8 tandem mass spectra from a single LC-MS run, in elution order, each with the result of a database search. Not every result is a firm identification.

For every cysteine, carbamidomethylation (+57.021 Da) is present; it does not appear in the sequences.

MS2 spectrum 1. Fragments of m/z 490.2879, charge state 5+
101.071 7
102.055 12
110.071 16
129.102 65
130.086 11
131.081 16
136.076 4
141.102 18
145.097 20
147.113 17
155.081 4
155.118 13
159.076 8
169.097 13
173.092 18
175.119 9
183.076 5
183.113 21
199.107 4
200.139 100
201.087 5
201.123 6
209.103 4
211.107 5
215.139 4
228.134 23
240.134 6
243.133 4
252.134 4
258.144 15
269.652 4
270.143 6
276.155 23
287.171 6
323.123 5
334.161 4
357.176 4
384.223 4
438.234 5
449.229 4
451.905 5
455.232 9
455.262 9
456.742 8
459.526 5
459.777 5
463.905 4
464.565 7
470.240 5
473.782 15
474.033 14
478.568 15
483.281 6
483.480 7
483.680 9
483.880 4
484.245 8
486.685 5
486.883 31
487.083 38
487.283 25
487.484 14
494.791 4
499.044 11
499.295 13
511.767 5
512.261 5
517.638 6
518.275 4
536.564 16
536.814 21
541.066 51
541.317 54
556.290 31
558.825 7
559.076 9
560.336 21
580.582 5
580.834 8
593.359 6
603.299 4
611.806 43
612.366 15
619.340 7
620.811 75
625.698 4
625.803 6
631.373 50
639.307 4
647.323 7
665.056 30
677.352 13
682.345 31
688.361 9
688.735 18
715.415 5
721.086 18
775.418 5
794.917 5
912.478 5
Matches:
#1 KSAPATGGVKKPHRYRPGTVALR	90%
Calculated mass: 2446.4033 Da
Order not shown by the fragments: K1-A3, K11-L22
Assigned peaks: immonium H 110.07 | immonium Y 136.08 | y(1)+ 175.12 | b(2)-NH3+ 199.11 | b(5)++ 228.13 | internal APA 240.13 | internal GTV 258.14 | b(6)-H2O++ 269.65 | b(3)-NH3+ 270.14 | b(3)+ 287.17 | b(4)+ 384.22 | b(5)-NH3+ 438.23 | b(5)+ 455.26 | parent-H2O^5 486.69 | parent-NH3^5 486.88 | parent-NH3^5 13C 487.08 | parent-NH3^5 13C2 487.28 | parent-NH3^5 13C3 487.48 | y(13)+++ 517.64 | y(14)+++ 560.34 | y(15)+++ 593.36 | y(16)+++ 612.37 | y(17)+++ 631.37 | y(18)+++ 665.06 | y(19)+++ 688.74 | y(20)+++ 721.09

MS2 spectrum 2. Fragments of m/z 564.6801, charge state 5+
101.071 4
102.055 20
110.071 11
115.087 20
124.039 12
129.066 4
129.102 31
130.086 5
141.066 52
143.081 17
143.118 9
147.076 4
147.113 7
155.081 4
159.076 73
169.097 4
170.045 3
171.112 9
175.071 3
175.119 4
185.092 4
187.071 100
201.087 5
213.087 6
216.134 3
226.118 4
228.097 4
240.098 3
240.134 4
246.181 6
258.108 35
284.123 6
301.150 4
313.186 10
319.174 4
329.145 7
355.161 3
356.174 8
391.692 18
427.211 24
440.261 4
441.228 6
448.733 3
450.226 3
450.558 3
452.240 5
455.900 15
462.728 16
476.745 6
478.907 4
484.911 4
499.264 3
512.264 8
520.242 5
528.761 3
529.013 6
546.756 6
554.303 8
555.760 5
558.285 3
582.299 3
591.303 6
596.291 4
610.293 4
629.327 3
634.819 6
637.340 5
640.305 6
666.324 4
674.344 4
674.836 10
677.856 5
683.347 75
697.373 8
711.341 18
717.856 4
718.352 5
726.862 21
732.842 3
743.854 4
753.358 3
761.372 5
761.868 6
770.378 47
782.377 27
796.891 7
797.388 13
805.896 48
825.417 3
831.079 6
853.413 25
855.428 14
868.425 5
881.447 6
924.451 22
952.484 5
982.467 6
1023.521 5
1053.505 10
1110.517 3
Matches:
#1 GEAAAERPGEAAVASSPSKANGQENGHVK	99%
Calculated mass: 2818.3594 Da
Order not shown by the fragments: G1-E2, A5-P8, G9-A11, G22-Q23, G26-H27
Assigned peaks: immonium Q 101.07 | immonium E 102.06 | immonium H 110.07 | internal AA-CO 115.09 | y(1)-H2O+ 129.10 | y(1)-NH3+ 130.09 | internal AA 143.08 | internal AV-CO 143.12 | internal SS-CO 147.08 | y(1)+ 147.11 | internal PG 155.08 | a(2)+ 159.08 | internal AV 171.11 | internal SS 175.07 | internal SP 185.09 | b(2)+ 187.07 | internal EA 201.09 | internal SK 216.13 | b(3)-H2O+ 240.10 | y(2)+ 246.18 | b(3)+ 258.11 | internal PGE 284.12 | a(4)+ 301.15 | internal PSK 313.19 | b(4)+ 329.15 | internal PGEA 355.16 | b(8)++ 391.69 | y(4)+ 440.26 | y(13)+++ 455.90 | y(14)+++ 484.91 | b(11)++ 520.24 | b(12)-H2O++ 546.76 | y(5)+ 554.30 | b(12)++ 555.76 | y(11)-H2O++ 582.30 | y(11)++ 591.30 | b(13)-H2O++ 596.29 | y(12)++ 634.82 | y(6)-NH3+ 666.32 | y(13)-H2O++ 674.34 | y(13)-NH3++ 674.84 | y(6)+ 683.35 | y(14)-H2O++ 717.86 | y(14)-NH3++ 718.35 | y(14)++ 726.86 | y(15)-H2O++ 761.37 | y(15)-NH3++ 761.87 | y(15)++ 770.38 | b(8)+ 782.38 | y(16)-H2O++ 796.89 | y(16)-NH3++ 797.39 | y(16)++ 805.90 | y(25)+++ 831.08 | y(17)++ 855.43 | y(8)+ 868.43 | y(9)+ 982.47 | y(10)+ 1053.51 | b(12)+ 1110.52

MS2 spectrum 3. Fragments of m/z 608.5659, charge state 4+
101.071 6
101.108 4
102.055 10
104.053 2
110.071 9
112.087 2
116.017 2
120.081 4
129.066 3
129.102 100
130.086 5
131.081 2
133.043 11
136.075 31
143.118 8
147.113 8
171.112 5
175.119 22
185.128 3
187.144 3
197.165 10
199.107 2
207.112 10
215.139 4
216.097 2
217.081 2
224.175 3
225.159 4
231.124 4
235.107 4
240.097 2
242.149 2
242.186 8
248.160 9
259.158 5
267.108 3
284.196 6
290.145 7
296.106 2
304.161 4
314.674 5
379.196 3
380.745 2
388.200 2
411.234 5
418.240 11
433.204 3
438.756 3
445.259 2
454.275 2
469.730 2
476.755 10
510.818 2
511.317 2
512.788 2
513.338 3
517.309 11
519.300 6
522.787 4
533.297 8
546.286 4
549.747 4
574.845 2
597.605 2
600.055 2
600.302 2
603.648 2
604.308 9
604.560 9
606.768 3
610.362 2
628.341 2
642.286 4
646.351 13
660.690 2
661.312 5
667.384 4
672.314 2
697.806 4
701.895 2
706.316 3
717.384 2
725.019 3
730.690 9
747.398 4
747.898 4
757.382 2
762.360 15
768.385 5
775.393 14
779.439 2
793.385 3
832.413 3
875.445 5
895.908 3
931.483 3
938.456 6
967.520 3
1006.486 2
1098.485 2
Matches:
#1 KLTGIKHELQANCYEEVKDR	99%
Calculated mass: 2430.2325 Da
Order not shown by the fragments: T3-I5, H7-E8
Assigned peaks: immonium Q 101.07 | a(1)+ 101.11 | immonium E 102.06 | immonium H 110.07 | immonium R-NH3 112.09 | immonium C(cam) 133.04 | immonium Y 136.08 | y(1)+ 175.12 | b(2)-H2O+ 224.18 | b(2)-NH3+ 225.16 | b(2)+ 242.19 | y(4)++ 259.16 | y(2)+ 290.15 | y(5)-H2O++ 314.67 | y(6)-H2O++ 379.20 | b(7)-H2O++ 380.75 | y(6)++ 388.20 | y(3)+ 418.24 | b(12)+++ 445.26 | b(8)++ 454.28 | y(7)++ 469.73 | b(9)++ 510.82 | b(9)++ 13C 511.32 | b(5)+ 513.34 | y(4)+ 517.31 | y(8)++ 549.75 | b(10)++ 574.85 | y(14)+++ 597.61 | parent-NH3++++ 604.31 | parent-NH3++++ 13C 604.56 | y(9)++ 606.77 | b(11)++ 610.36 | y(5)-H2O+ 628.34 | y(10)++ 642.29 | y(5)+ 646.35 | b(12)++ 667.38 | y(11)-NH3++ 697.81 | y(11)++ 706.32 | y(18)+++ 730.69 | b(13)++ 747.40 | b(13)++ 13C 747.90 | y(6)-H2O+ 757.38 | y(19)+++ 768.39 | y(6)+ 775.39 | y(14)++ 895.91 | y(7)+ 938.46 | y(8)+ 1098.49

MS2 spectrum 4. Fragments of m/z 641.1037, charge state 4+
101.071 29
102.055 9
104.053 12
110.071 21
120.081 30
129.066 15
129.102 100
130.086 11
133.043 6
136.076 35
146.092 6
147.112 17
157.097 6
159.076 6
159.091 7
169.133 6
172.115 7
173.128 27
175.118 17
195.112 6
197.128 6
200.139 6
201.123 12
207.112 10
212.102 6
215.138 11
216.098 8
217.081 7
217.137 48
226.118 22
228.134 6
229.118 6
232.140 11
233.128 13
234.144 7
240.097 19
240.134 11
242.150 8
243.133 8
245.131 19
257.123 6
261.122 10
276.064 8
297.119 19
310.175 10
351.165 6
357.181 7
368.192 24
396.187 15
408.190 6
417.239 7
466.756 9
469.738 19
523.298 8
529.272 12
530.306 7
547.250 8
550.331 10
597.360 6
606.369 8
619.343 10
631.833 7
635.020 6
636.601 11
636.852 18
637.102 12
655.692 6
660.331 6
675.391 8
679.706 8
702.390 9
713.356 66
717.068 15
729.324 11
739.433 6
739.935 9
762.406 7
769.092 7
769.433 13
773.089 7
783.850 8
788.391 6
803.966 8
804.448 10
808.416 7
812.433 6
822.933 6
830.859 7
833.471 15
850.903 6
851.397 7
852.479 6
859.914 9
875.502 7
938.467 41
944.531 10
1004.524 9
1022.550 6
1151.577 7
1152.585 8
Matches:
#1 QQGVLALRPYLQKQPQPSPAEGR	90%
Calculated mass: 2560.3874 Da
Order not shown by the fragments: G3-V4, L5-A6, L7-Q14, P15-Q16, P17-S18, P19-E21
Assigned peaks: a(1)+ 101.07 | immonium E 102.06 | immonium Y 136.08 | y(1)+ 175.12 | y(2)+ 232.14 | b(2)-NH3+ 240.10 | b(2)+ 257.12 | b(3)-NH3+ 297.12 | y(7)++ 357.18 | b(4)-NH3+ 396.19 | y(9)++ 469.74 | y(5)+ 529.27 | internal LRPY 530.31 | parent-H2O++++ 636.60 | parent-NH3++++ 636.85 | parent-NH3++++ 13C 637.10 | y(17)+++ 655.69 | b(12)-H2O++ 675.39 | y(7)+ 713.36 | y(19)+++ 717.07 | b(13)-H2O++ 739.43 | b(13)-H2O++ 13C 739.94 | y(21)+++ 769.09 | y(21)+++ 13C 769.43 | b(15)-NH3++ 852.48 | y(9)+ 938.47

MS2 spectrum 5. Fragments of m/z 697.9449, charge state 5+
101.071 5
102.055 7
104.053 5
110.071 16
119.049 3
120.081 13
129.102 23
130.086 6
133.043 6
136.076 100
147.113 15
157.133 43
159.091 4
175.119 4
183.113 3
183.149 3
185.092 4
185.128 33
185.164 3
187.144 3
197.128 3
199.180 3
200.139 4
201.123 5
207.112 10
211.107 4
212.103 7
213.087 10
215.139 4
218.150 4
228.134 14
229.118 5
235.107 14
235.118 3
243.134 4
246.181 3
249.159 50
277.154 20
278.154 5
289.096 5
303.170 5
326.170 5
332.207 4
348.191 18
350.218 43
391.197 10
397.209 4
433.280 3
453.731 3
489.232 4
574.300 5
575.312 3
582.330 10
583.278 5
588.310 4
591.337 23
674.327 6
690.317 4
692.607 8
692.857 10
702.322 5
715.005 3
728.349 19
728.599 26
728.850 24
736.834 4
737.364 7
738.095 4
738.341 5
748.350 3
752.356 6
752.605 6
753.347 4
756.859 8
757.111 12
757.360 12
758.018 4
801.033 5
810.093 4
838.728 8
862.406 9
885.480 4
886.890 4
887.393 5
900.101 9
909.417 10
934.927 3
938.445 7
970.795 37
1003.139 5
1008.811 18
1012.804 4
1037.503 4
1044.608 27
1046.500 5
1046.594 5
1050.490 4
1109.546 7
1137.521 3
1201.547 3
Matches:
#1 LAYINPDLALEEKNKGNECFQKGDYPQAMK picked at isotope +1	85%
Calculated mass: 3483.6803 Da
Order not shown by the fragments: L1-A2, K13-K15, N17-E18, C19-Q21, G23-D24, P26-A28
Assigned peaks: immonium Q 101.07 | immonium E 102.06 | immonium M 104.05 | immonium F 120.08 | y(1)-H2O+ 129.10 | y(1)-NH3+ 130.09 | immonium C(cam) 133.04 | immonium Y 136.08 | y(1)+ 147.11 | a(2)+ 157.13 | b(2)+ 185.13 | y(2)+ 278.15 | internal PDL 326.17 | b(3)+ 348.19 | internal YIN 391.20 | internal PDLA 397.21 | y(5)+ 574.30 | b(5)+ 575.31 | y(18)+++ 715.01 | y(12)++ 736.83 | y(6)+ 737.36 | y(19)+++ 758.02 | y(20)+++ 801.03 | y(21)+++ 838.73 | y(22)+++ 862.41 | b(16)++ 885.48 | y(15)++ 886.89 | y(15)++ 13C 887.39 | y(23)+++ 900.10 | y(8)+ 909.42 | y(24)+++ 938.45 | y(25)+++ 970.80 | y(26)+++ 1008.81 | y(9)+ 1037.50 | y(27)+++ 1046.50

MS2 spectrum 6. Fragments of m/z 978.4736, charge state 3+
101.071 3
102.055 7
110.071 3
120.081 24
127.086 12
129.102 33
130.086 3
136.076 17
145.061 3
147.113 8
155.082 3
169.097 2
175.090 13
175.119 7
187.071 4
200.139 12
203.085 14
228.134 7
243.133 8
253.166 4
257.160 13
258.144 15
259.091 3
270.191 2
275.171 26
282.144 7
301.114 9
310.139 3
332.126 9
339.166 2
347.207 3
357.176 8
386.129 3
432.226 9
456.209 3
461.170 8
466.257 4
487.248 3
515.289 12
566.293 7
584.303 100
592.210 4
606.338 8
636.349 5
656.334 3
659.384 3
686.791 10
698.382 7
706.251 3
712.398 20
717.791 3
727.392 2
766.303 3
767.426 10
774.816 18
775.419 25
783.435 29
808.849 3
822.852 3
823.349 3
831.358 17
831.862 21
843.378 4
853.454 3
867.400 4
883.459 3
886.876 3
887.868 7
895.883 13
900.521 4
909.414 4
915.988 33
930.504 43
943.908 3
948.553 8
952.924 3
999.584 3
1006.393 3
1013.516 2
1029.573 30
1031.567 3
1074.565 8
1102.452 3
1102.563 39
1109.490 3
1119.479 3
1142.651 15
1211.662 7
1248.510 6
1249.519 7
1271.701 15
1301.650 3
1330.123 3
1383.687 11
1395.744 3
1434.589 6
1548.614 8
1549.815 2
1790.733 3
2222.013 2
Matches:
#1 AMEEMNGKDLEGENIEIVFAKPPDQK picked at isotope +1	90%
Calculated mass: 2931.3994 Da
Order not shown by the fragments: A1-M2, G7-D9, G12-E13, P23-D24
Assigned peaks: immonium Q 101.07 | immonium E 102.06 | immonium F 120.08 | y(1)-H2O+ 129.10 | y(1)-NH3+ 130.09 | y(1)+ 147.11 | a(2)+ 175.09 | internal EG 187.07 | internal AK 200.14 | b(2)+ 203.09 | internal NI 228.13 | internal LE 243.13 | y(2)-H2O+ 257.16 | y(2)-NH3+ 258.14 | internal EE 259.09 | y(2)+ 275.17 | internal GEN 301.11 | internal PPD 310.14 | b(3)+ 332.13 | internal ENI-H2O 339.17 | internal FAK 347.21 | internal ENI 357.18 | b(4)+ 461.17 | y(4)+ 487.25 | y(9)++ 515.29 | y(5)-H2O+ 566.29 | y(5)+ 584.30 | b(5)+ 592.21 | y(11)++ 636.35 | b(6)+ 706.25 | y(6)+ 712.40 | b(13)++ 717.79 | b(14)-NH3++ 766.30 | b(14)++ 774.82 | y(7)+ 783.44 | b(15)-NH3++ 822.85 | b(15)-NH3++ 13C 823.35 | b(15)++ 831.36 | b(15)++ 13C 831.86 | b(16)-H2O++ 886.88 | b(16)++ 895.88 | y(8)+ 930.50 | b(17)-NH3++ 943.91 | b(9)+ 1006.39 | y(9)+ 1029.57 | b(10)-NH3+ 1102.45 | b(10)+ 1119.48 | y(10)+ 1142.65 | b(11)+ 1248.51 | b(11)+ 13C 1249.52 | y(11)+ 1271.70 | b(13)+ 1434.59 | b(14)+ 1548.61

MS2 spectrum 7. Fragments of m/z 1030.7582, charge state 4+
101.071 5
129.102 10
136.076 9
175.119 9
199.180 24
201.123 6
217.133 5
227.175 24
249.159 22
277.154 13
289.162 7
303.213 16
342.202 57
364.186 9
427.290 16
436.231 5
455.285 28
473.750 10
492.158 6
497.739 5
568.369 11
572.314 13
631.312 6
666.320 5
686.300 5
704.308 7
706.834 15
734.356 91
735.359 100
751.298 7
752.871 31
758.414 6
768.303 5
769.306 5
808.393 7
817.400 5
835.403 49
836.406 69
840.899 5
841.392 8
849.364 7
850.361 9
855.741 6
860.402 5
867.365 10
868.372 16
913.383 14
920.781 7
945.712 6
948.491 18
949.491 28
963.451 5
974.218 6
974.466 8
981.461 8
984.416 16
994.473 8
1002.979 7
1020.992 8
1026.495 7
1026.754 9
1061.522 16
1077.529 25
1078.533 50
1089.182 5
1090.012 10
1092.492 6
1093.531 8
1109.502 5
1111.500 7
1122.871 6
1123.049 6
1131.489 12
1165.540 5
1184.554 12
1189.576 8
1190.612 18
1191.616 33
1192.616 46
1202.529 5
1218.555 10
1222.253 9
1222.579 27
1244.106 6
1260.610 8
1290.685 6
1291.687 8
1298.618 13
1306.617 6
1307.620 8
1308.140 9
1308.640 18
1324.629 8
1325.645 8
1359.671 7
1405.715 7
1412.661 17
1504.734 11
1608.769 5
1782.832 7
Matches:
#1 ILDILGETCKSEPVKEESSELEQPFAQDTSSVGPDRK picked at isotope +1	75%
#2 ILDILGETCKSEPVKEESSELEQ[+0.9840]PFAQDTSSVGPDRK	15%
Assigned peaks for the first candidate: immonium Q 101.07 | y(1)-H2O+ 129.10 | a(2)+ 199.18 | b(2)+ 227.18 | y(2)+ 303.21 | b(3)+ 342.20 | a(4)+ 427.29 | b(4)+ 455.29 | y(9)++ 473.75 | b(5)+ 568.37 | y(5)+ 572.31 | y(14)++ 752.87 | y(7)+ 758.41 | y(15)-NH3++ 808.39 | y(25)+++ 920.78 | y(10)+ 1061.52 | b(20)++ 1123.05 | y(31)+++ 1165.54 | y(32)+++ 1184.55 | y(11)+ 1189.58 | y(22)++ 1218.56 | y(33)+++ 1222.25 | y(33)+++ 13C 1222.58 | b(22)++ 1244.11 | y(12)+ 1260.61 | b(23)++ 1308.14 | b(23)++ 13C 1308.64 | b(12)+ 1359.67 | y(14)+ 1504.73

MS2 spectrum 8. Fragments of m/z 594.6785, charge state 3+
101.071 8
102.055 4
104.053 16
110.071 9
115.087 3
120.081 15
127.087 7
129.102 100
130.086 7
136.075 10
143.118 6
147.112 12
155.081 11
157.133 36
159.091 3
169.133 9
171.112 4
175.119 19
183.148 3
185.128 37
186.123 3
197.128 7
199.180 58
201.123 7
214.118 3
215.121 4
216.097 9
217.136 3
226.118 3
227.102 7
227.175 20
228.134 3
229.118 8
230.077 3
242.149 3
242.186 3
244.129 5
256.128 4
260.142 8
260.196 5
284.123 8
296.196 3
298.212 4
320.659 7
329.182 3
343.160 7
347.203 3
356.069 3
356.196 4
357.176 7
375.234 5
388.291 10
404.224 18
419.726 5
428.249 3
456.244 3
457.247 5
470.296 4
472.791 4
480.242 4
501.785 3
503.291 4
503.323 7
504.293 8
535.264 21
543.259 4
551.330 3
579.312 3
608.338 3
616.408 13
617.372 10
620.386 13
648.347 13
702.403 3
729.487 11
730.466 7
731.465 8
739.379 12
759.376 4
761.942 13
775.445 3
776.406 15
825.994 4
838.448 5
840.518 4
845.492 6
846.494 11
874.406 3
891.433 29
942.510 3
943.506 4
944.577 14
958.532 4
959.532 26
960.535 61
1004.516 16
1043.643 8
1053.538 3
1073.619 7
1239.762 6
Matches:
#1 MKGPEPVVSQIIDKLK	99%
Calculated mass: 1781.0121 Da
Order not shown by the fragments: G3-E5, S9-Q10
Assigned peaks: immonium Q 101.07 | immonium E 102.06 | immonium M 104.05 | y(1)-H2O+ 129.10 | y(1)-NH3+ 130.09 | y(1)+ 147.11 | y(2)-H2O+ 242.19 | b(2)+ 260.14 | y(2)+ 260.20 | b(6)++ 320.66 | y(3)+ 388.29 | b(8)++ 419.73 | y(8)++ 472.79 | y(4)+ 503.32 | b(5)+ 543.26 | y(5)+ 616.41 | y(11)++ 620.39 | y(6)+ 729.49 | b(7)+ 739.38 | y(14)++ 761.94 | y(15)++ 825.99 | b(8)+ 838.45 | y(7)-NH3+ 840.52 | y(8)+ 944.58 | y(9)+ 1043.64 | b(10)+ 1053.54 | y(11)+ 1239.76

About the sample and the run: Sample organism: Homo sapiens. Proteins were subjected to digestion with trypsin. The peptide ions were fragmented by HCD.